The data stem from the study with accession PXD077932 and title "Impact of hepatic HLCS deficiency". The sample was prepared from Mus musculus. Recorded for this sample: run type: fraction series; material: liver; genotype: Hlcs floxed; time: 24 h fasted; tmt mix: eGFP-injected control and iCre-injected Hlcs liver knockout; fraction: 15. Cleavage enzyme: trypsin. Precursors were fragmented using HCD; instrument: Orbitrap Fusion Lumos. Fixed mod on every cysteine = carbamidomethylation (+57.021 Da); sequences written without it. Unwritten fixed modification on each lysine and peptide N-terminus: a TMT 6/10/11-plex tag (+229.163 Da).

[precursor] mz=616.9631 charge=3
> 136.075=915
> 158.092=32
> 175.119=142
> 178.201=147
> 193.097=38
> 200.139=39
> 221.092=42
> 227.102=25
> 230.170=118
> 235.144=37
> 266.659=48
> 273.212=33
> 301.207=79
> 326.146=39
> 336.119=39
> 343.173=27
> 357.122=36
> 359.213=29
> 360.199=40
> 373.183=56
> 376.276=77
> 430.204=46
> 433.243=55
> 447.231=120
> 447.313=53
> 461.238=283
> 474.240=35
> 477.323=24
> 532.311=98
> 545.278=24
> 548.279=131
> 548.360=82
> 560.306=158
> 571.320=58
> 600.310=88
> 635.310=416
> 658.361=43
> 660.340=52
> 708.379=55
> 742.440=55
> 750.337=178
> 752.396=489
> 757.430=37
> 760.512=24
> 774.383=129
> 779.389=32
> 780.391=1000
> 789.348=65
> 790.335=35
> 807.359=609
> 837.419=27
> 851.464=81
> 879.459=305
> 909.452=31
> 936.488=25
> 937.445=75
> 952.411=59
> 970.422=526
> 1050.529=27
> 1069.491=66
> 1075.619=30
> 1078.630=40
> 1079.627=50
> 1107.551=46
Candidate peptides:
- ACVGYVYGDSTSGQR: 0.99
Theoretical neutral mass: 1847.8675 Da
Error: -0.0 ppm
Intensity explained: 79%
Cleavages seen: 12 of 14
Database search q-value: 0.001
Protein's organism: Mus musculus
Measured neutral mass: 1847.867 Da
Cleavage: one end was not made by the enzyme
Residues the ladder does not order: G4-Y5, G13-Q14
Ion assignments: 136.075 is imm Y; 158.092 is y1-NH3; 175.119 is y1; 193.097 is int GY-CO; 221.092 is int GY; 230.170 is cleaved tag; 273.212 is a1; 301.207 is b1; 336.119 is int YGD; 343.173 is y3-NH3; 360.199 is y3; 430.204 is y4-NH3; 433.243 is a2; 447.231 is y4; 461.238 is b2; 532.311 is a3; 548.279 is y5; 560.306 is b3; 635.310 is y6; 750.337 is y7; 752.396 is a5; 780.391 is b5; 789.348 is y8-H2O; 790.335 is y8-NH3; 807.359 is y8; 851.464 is a6; 879.459 is b6; 952.411 is y9-H2O; 970.422 is y9; 1069.491 is y10